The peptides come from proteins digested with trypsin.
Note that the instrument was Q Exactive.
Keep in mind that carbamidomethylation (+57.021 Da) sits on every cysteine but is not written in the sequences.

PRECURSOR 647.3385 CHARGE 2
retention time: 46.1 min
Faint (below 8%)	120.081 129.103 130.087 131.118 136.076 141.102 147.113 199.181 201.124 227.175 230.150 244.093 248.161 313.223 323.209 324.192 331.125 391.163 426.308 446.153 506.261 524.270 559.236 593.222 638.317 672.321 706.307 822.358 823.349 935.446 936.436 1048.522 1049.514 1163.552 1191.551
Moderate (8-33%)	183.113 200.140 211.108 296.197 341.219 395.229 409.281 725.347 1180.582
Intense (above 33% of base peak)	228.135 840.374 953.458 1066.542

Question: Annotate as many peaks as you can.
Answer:
120.081 → imm F
129.103 → y1-H2O
130.087 → y1-NH3
147.113 → y1
199.181 → internal LL-CO
200.140 → a2
211.108 → b2-NH3
227.175 → internal LL
228.135 → b2
230.150 → y2-H2O
244.093 → internal NE
248.161 → y2
313.223 → a3
323.209 → b3-H2O
324.192 → b3-NH3
331.125 → internal SNE
341.219 → b3
391.163 → internal NEF
395.229 → y3
446.153 → internal DSNE
506.261 → y4-H2O
524.270 → y4
638.317 → y5
725.347 → y6
822.358 → y7-H2O
823.349 → y7-NH3
840.374 → y7
935.446 → y8-H2O
936.436 → y8-NH3
953.458 → y8
1049.514 → y9-NH3
1066.542 → y9
1163.552 → y10-NH3
1180.582 → y10

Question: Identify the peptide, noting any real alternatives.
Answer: INLLDSNEFTK, 99%

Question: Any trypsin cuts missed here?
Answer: It has none.

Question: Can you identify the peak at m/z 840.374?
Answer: It is y7 at m/z 840.374: the last 7 residues (DSNEFTK), charge 1+.